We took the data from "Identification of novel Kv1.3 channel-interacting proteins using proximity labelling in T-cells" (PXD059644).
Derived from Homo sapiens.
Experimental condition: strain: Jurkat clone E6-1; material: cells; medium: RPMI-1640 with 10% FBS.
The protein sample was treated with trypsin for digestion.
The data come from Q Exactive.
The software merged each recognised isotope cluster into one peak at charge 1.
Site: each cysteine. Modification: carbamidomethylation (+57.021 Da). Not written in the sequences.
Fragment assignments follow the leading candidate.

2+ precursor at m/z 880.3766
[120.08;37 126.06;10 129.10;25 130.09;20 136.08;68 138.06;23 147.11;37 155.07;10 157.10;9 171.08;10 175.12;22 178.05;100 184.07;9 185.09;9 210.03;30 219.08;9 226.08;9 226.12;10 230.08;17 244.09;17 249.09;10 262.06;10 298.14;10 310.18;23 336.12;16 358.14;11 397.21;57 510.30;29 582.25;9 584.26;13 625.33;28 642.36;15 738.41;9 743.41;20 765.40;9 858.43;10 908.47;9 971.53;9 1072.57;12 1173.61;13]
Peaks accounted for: 136.08 (imm. Y), 397.21 (y3), 147.11 (y1), 510.30 (y4), 625.33 (y5), 129.10 (y1-H2O), 310.18 (y2), 130.09 (y1-NH3), 230.08 (b2), 358.14 (b3), 738.41 (y6)
Top candidate: NDQDNNSSM[+15.9949]IDISYK
ID confidence: 99%
PTMs: oxidation on M9
Precursor mass error: +1.1 ppm
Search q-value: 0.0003
Organism: Homo sapiens
Stretches of unproven order: N1-D2, D4-M9